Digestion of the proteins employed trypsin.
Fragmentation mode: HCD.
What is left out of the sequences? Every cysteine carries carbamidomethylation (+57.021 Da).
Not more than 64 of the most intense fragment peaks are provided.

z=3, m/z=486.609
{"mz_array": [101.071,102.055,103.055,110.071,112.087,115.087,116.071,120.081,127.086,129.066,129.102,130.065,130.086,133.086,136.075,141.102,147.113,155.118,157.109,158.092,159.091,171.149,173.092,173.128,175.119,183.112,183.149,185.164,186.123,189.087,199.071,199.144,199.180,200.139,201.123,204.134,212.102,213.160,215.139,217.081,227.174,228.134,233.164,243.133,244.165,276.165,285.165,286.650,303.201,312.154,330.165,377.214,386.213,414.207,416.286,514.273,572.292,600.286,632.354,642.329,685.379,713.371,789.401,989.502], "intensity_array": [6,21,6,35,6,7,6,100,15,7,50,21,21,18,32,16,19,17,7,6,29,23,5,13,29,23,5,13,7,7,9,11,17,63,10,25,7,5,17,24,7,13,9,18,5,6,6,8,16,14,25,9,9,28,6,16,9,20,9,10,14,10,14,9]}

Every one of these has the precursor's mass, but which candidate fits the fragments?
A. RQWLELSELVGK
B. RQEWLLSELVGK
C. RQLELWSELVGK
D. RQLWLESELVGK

RQEWLLSELVGK, choice B.

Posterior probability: 99%
Peak identities:
- immonium Q, 101.071
- immonium E, 102.055
- immonium R-NH3, 112.087
- y1-H2O, 129.102
- y1-NH3, 130.086
- y1, 147.113
- immonium W, 159.091
- y2-H2O, 186.123
- y2, 204.134
- b2, 285.165
- y3, 303.201
- a3, 386.213
- b3, 414.207
- y4, 416.286
- a4, 572.292
- b4, 600.286
- y6, 632.354
- a5, 685.379
- b5, 713.371
Further peaks fit a co-eluting peptide: NLIESLFQHTTR, 3+, precursor 486.93. Ions: y1 175.119, b2 228.134, y2 276.165, y3 377.214, y4 514.273, y5 642.329, y6 789.401